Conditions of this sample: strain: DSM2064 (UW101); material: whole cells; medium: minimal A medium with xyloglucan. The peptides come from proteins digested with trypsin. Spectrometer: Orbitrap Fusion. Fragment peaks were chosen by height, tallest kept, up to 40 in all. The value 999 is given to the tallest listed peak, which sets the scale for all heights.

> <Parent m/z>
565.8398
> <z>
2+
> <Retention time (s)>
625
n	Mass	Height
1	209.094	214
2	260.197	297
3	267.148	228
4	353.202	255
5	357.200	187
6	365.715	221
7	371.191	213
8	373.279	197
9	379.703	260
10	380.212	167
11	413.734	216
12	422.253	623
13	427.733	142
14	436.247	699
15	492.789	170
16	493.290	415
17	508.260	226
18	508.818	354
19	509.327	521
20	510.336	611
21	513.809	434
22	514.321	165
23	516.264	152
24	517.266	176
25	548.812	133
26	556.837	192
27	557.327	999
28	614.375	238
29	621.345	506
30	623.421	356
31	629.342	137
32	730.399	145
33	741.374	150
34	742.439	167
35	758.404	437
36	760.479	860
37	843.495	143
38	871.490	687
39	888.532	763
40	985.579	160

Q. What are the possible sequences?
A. NKQHLHIIK (firm)

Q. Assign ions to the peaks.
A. {"260.197": "y2", "371.191": "b6-NH3++", "373.279": "y3", "379.703": "b6++", "427.733": "b7-NH3++", "436.247": "b7++", "492.789": "b8++", "508.260": "b4", "508.818": "y8++", "510.336": "y4", "516.264": "internal QHLH", "556.837": "precursor-H2O++", "557.327": "precursor-NH3++", "621.345": "b5", "623.421": "y5", "741.374": "b6-NH3", "758.404": "b6", "760.479": "y6", "843.495": "a7", "871.490": "b7", "888.532": "y7"}

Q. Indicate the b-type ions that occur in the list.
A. b4, b5, b6, b7 and b8.

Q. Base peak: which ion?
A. Peak at m/z 557.327, assigned precursor-NH3++: the whole peptide after loss of ammonia.